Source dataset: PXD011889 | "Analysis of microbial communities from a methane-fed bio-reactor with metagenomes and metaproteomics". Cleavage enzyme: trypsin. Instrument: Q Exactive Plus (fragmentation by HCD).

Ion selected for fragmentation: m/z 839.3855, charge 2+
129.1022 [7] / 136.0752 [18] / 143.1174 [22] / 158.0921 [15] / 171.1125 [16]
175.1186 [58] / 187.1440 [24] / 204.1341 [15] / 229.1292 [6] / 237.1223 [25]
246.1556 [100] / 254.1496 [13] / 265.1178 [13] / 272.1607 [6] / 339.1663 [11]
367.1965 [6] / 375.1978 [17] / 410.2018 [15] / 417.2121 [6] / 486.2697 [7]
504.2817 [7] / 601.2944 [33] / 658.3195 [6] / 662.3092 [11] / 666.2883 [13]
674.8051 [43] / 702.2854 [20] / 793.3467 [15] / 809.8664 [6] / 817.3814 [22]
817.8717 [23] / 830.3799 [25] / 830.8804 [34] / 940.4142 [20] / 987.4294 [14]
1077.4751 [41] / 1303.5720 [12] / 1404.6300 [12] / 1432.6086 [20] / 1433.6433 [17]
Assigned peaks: y1 = 175.12, y2 = 246.16, y3 = 375.20, y6 = 662.31, y7 = 793.35, y8 = 940.41, y9 = 1077.48, y11++ = 674.81, b4 = 486.27, b5 = 601.29, b11 = 1303.57, b12 = 1432.61, y1-NH3 = 158.09, y2-NH3 = 229.13, y11-NH3++ = 666.29, a2 = 187.14, precursor-H2O++ = 830.38, precursor-H2O++ M+1 = 830.88
Likeliest peptide: TLDRDHFMSAEEAR
Posterior probability: 0.99
Chemical formula: C69H108N22O25S | Precursor error: -0.7 ppm | Share of listed intensity explained: 62% | Backbone bonds with an ion: 9 of 13 | Source protein: ATP-dependent Clp protease proteolytic subunit (clpP, A0ABX6EFE0) | Location: 177-190 | Residues whose order the peaks leave open: T1-D3, S9-E11